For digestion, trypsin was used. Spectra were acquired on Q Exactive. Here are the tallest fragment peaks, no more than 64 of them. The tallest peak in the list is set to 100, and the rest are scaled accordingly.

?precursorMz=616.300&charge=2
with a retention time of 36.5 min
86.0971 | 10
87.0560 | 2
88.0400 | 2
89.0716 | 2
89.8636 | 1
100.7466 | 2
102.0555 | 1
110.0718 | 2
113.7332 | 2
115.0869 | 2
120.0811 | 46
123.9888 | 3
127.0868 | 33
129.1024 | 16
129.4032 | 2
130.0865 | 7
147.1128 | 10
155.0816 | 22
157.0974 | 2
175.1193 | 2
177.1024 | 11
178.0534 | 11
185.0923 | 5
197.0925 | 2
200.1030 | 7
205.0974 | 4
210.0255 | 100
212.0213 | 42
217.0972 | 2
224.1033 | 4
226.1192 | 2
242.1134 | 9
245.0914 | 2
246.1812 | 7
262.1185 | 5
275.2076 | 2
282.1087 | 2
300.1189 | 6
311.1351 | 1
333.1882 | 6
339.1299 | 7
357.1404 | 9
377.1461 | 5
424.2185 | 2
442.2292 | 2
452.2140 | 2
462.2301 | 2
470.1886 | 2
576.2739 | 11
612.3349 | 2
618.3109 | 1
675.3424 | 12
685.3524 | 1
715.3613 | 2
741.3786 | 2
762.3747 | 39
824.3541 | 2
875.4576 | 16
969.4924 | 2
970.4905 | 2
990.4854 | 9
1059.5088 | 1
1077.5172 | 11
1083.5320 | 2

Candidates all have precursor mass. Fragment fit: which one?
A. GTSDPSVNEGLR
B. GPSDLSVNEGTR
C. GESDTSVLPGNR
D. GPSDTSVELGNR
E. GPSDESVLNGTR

B, which is GPSDLSVNEGTR. Match counts for b and y ions: 1 for A, 12 for B, 1 for C, 7 for D and 8 for E.

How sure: confident, 99%
Peak assignments: 175.1193 [y1], 333.1882 [y3], 462.2301 [y4], 576.2739 [y5], 675.3424 [y6], 762.3747 [y7], 875.4576 [y8], 990.4854 [y9], 1077.5172 [y10], 155.0816 [b2], 242.1134 [b3], 357.1404 [b4], 1059.5088 [y10-H2O], 224.1033 [b3-H2O], 339.1299 [b4-H2O], 452.2140 [b5-H2O], 127.0868 [a2], 282.1087 [int(PSD-H2O)], 300.1189 [int(PSD)], 86.0971 [immonium L/I], 87.0560 [immonium N], 88.0400 [immonium D], 102.0555 [immonium E]